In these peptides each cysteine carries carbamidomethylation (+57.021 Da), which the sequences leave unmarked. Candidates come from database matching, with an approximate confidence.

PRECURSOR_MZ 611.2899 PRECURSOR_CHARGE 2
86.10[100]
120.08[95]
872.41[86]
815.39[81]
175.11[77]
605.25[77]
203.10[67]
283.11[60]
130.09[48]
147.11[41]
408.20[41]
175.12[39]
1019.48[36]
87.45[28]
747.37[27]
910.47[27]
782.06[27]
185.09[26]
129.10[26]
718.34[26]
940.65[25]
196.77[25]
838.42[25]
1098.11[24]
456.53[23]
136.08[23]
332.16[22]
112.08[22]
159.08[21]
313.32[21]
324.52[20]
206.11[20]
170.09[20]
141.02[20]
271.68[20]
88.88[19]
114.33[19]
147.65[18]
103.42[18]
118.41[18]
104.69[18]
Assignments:
imm. L/I: 86.10
imm. F: 120.08
a(2): 175.11
y(1): 175.12
b(2)-H2O: 185.09
b(2): 203.10
b(3)-H2O: 332.16
y(7) 2+: 408.20
y(5): 605.25
y(6): 718.34
y(7): 815.39
y(8): 872.41
y(9): 1019.48
Ranking:
1) TTFGPLADEDR, 0.99
Intensity explained: 52%; Cleavages seen: 6 of 10; From protein: NADH dehydrogenase [ubiquinone] flavoprotein 1, mitochondrial (ndufv1, A0A8C4F925); Residues the ladder does not order: A7-D10

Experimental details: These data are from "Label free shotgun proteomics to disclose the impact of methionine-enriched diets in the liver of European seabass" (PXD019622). This sample is of Dicentrarchus labrax origin. Recorded for this sample: material: liver; time: 85 days of feeding. The protein sample was treated with trypsin for digestion. Run on Q Exactive.